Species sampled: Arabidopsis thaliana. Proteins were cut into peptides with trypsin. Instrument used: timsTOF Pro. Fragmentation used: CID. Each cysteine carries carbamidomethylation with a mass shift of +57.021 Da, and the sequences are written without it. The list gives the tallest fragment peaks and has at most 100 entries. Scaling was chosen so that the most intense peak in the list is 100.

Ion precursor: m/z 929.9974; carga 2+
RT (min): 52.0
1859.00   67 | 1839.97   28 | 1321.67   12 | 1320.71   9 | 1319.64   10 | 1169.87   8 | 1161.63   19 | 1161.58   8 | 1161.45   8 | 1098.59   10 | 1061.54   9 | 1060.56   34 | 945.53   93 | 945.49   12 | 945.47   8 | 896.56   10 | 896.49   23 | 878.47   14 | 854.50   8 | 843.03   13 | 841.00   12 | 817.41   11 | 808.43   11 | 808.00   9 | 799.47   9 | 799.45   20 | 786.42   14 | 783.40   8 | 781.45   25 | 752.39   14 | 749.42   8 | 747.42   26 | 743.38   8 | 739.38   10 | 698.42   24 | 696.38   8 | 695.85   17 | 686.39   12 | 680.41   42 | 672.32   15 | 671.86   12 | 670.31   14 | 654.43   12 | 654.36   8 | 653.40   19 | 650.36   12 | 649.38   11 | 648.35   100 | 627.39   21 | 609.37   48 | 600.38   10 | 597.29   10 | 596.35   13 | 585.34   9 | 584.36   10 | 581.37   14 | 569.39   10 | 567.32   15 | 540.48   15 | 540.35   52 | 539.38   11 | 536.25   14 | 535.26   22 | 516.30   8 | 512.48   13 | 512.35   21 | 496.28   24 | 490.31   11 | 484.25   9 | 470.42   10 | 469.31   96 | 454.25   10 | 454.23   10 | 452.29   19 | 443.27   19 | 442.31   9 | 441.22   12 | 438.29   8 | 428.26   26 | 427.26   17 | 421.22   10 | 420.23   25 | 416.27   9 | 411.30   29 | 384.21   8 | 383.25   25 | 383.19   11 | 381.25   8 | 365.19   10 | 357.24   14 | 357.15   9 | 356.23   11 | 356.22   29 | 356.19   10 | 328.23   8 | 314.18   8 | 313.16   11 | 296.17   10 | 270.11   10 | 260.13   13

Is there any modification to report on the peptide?
None to report.

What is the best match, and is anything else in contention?
LLELASATDPTVLDKLC [99%]

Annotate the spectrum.
648.35: y5
469.31: b4
1859.00: parent
540.35: b5
609.37: b6-H2O
680.41: b7-H2O
1060.56: y9
356.22: b3
747.42: y6
781.45: b8-H2O
420.23: y3
698.42: b7
896.49: b9-H2O
535.26: y4
799.45: b8
695.85: y13^2+
752.39: y14^2+
945.49: y8
1319.64: y12
1161.58: y10
328.23: a3
743.38: y14-H2O^2+
314.18: internal ELA

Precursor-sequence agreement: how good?
The calculated value is m/z 929.9952, and the resulting error is +2.4 ppm.

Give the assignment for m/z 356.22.
The peak at m/z 356.22 is b3: the first 3 residues (LLE), charge 1+.

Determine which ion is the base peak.
Peak at m/z 648.35, assigned y5: the last 5 residues (LDKLC), charge 1+.

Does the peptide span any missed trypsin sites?
missed=1; after K15.